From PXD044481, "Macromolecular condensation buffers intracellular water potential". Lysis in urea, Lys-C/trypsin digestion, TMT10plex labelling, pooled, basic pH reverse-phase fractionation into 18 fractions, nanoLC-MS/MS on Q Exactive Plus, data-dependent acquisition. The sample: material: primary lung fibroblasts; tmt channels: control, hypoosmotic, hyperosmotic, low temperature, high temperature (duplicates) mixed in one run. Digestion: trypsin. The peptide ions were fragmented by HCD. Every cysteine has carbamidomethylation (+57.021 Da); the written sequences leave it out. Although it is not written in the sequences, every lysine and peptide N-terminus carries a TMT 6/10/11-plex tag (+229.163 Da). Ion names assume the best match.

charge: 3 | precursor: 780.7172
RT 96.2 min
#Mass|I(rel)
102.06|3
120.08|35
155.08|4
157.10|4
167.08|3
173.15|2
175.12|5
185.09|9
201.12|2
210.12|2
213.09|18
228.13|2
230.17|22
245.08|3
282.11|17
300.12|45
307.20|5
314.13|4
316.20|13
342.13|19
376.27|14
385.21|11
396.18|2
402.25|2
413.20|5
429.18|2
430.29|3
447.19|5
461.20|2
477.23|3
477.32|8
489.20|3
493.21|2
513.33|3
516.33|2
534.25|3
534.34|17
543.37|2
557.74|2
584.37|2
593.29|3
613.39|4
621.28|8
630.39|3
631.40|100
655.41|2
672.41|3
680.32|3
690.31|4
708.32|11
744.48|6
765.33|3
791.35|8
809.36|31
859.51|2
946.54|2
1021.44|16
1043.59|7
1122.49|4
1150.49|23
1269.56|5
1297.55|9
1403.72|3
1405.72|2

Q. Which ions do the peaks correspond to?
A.
m/z 376.27: y1
m/z 477.32: y2
m/z 534.34: y3
m/z 631.40: y4
m/z 316.20: y4++
m/z 744.48: y5
m/z 859.51: y6
m/z 946.54: y7
m/z 1043.59: y8
m/z 477.23: b2
m/z 534.25: b3
m/z 621.28: b4
m/z 708.32: b5
m/z 809.36: b6
m/z 1021.44: b8
m/z 1150.49: b9
m/z 1297.55: b10
m/z 516.33: y3-H2O
m/z 613.39: y4-H2O
m/z 307.20: y4-H2O++
m/z 690.31: b5-H2O
m/z 791.35: b6-H2O
m/z 593.29: a4
m/z 680.32: a5
m/z 1122.49: a9
m/z 1269.56: a10
m/z 155.08: int(PG)
m/z 157.10: int(PS-CO)
m/z 167.08: int(PS-H2O)
m/z 185.09: int(PS)
m/z 213.09: int(PD)
m/z 245.08: int(DE)
m/z 282.11: int(PSD-H2O)
m/z 300.12: int(PSD)
m/z 314.13: int(TPD)
m/z 342.13: int(PDE)
m/z 413.20: int(PSDI)
m/z 447.19: int(FPSD)
m/z 461.20: int(EFPS)
m/z 489.20: int(PDEF)
m/z 102.06: Imm-E
m/z 120.08: Imm-F
m/z 230.17: intact tag

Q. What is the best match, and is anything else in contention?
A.
- SCGSSTPDEFPSDIPGTK - confident

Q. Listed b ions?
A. b2, b3, b4, b5, b6, b8, b9 and b10.